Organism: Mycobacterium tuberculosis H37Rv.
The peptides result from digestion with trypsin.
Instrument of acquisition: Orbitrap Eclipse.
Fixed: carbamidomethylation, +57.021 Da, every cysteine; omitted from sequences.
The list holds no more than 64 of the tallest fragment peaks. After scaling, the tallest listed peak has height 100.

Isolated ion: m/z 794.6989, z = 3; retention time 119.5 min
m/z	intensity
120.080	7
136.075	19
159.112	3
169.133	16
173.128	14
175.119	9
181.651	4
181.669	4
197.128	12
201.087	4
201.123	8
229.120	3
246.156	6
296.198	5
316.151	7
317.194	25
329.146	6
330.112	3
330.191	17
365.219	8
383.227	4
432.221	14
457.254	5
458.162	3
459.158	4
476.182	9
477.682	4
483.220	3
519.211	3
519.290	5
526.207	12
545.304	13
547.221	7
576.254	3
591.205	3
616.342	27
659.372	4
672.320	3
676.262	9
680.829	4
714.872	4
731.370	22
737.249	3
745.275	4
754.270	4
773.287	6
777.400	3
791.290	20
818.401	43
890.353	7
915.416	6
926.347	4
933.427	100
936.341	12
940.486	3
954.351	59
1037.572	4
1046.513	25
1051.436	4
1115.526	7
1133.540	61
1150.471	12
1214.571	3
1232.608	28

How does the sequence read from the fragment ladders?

Taking the precursor at m/z 794.6989 with its charge of 3+, we get a neutral mass of 2381.075 Da.

y-ion ladder, read starting at the C-terminus, from H2O plus a proton (19.018):
y1 175.119: +156.101 = R
y2 246.156: +71.037 = A
y3 317.194: +71.038 = A
y4 432.221: +115.027 = D
y5 545.304: +113.083 = L/I
y6 616.342: +71.038 = A
y7 731.370: +115.028 = D
y8 818.401: +87.031 = S
y9 933.427: +115.026 = D
y10 1046.513: +113.086 = L/I
y11 1133.540: +87.027 = S
y12 1232.608: +99.068 = V
MH+ - last y ion: 1149.47 = a gap, not read here

b ions: N-terminus first, starting mass one proton (1.007):
b2 201.087: +200.080 = a gap consistent with A + E
b3 329.146: +128.059 = Q
b4 476.182: +147.036 = M(+15.99)
b5 547.221: +71.039 = A
b6 676.262: +129.041 = E
b7 791.290: +115.028 = D
b8 954.351: +163.061 = Y
b10 1150.471: +196.120 = a gap consistent with P + V

That gives [gap 200.080]QM[Oxidation]AEDY[gap 196.120]VSLDSDALDAAR; these steps do not settle the rest. Read L as L or I.

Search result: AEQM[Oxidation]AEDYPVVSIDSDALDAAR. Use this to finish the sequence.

The gap of 200.080 is AE, calculated 200.080.
The gap of 196.120 is PV, calculated 196.121.
Calculated mass 2381.069 Da; observed 2381.075 Da.

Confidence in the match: 0.99
Interpreted peaks: imm Y at 136.08, internal PV-CO at 169.13, internal SI-CO at 173.13, y1 at 175.12, internal PV at 197.13, b2 at 201.09, internal SI at 201.12, internal ID at 229.12, y2 at 246.16, internal PVV at 296.20, internal SID at 316.15, y3 at 317.19, b3 at 329.15, internal PVVS at 383.23, y4 at 432.22, b4-NH3 at 459.16, b4 at 476.18, b5-CH4SO at 483.22, y5 at 545.30, b5 at 547.22, y6 at 616.34, b6 at 676.26, y14²⁺ at 714.87, y7 at 731.37, b7 at 791.29, y8 at 818.40, b8-CH4SO at 890.35, y9-H2O at 915.42, y9 at 933.43, b8-H2O at 936.34, b8 at 954.35, y10 at 1046.51, y11-H2O at 1115.53, y11 at 1133.54, b10 at 1150.47, y12 at 1232.61